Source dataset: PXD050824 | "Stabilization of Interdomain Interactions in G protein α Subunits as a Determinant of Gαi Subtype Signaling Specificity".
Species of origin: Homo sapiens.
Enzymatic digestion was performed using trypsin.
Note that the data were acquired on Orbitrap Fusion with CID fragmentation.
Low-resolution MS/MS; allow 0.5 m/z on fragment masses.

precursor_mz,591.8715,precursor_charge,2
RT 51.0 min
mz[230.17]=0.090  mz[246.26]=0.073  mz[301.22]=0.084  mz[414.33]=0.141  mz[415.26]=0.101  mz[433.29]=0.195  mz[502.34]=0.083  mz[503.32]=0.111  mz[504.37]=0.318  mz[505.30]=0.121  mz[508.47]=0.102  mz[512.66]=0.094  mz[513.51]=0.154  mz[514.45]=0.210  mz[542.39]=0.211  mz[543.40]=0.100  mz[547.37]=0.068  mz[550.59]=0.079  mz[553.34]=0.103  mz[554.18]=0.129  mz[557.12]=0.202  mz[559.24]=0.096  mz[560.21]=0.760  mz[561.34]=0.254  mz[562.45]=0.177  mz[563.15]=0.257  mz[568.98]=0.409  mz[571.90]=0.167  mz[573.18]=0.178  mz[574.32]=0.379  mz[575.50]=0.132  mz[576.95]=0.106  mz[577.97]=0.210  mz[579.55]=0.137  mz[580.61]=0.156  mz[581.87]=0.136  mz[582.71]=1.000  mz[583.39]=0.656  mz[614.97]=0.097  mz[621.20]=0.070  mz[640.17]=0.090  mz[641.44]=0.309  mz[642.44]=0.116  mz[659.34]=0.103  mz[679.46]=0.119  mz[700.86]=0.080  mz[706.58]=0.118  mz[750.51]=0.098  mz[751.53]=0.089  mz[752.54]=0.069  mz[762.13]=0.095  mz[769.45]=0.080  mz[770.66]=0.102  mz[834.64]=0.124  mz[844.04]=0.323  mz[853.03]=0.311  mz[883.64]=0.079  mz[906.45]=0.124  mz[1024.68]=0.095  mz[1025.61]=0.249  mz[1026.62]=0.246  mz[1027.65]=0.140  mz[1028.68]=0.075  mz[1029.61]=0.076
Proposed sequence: (+229.16)-ALQHAGK(+229.16)
Confidence in the match: 0.98
Competing matches: nothing close
Modifications: a TMT 6/10/11-plex tag on the N-terminus and a TMT 6/10/11-plex tag on K7; Elemental formula: C47[13C]8H93N13[15N]2O13; Calculated monoisotopic mass: 1181.7286 Da; Precursor mass error: -0.2 ppm; Share of listed intensity explained: 27%; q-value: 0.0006; Protein match: Wings apart-like protein homolog (WAPL, Q7Z5K2); Precursor neutral mass: 1181.728 Da; Order taken from the database: G6-K7
Annotation:
ion	m/z
b1	301.22
b2	414.33
y2	433.29
y3	504.37
y3 M+1	505.30
a3	514.45
b3	542.39
b3 M+1	543.40
parent-H2O++	582.71
y4	641.44
y4 M+1	642.44
b4	679.46
b5	750.51
y5	769.45